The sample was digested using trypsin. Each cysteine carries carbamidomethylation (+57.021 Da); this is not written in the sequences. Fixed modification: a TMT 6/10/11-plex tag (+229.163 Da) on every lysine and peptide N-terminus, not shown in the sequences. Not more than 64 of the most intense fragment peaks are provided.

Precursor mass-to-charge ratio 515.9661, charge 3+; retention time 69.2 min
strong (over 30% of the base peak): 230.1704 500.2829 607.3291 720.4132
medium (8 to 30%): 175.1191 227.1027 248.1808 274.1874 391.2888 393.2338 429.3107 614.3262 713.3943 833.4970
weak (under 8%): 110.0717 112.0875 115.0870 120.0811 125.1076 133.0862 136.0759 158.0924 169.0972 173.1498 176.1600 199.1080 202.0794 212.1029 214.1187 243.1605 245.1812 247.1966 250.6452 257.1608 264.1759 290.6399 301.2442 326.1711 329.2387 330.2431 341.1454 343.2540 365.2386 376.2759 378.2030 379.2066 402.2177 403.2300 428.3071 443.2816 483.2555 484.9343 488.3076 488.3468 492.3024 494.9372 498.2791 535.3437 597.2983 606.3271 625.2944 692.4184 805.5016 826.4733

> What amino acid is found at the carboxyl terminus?
The residue is arginine (R).

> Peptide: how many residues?
Length: 11 residues.

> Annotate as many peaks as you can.
175.1191 y1 | 274.1874 y2 | 403.2300 y3 | 500.2829 y4 | 250.6452 y4^2 | 614.3262 y5 | 713.3943 y6 | 826.4733 y7 | 393.2338 b1 | 492.3024 b2 | 607.3291 b3 | 720.4132 b4 | 833.4970 b5 | 158.0924 y1-NH3 | 257.1608 y2-NH3 | 483.2555 y4-NH3 | 597.2983 y5-NH3 | 365.2386 a1 | 692.4184 a4 | 805.5016 a5 | 199.1080 PE-CO internal | 212.1029 NP internal | 214.1187 VN internal | 227.1027 PE internal | 326.1711 PEV internal | 341.1454 NPE internal | 112.0875 R-NH3 immonium | 136.0759 Y immonium | 230.1704 intact tag

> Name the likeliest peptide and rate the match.
YVDLIVNPEVR (0.99)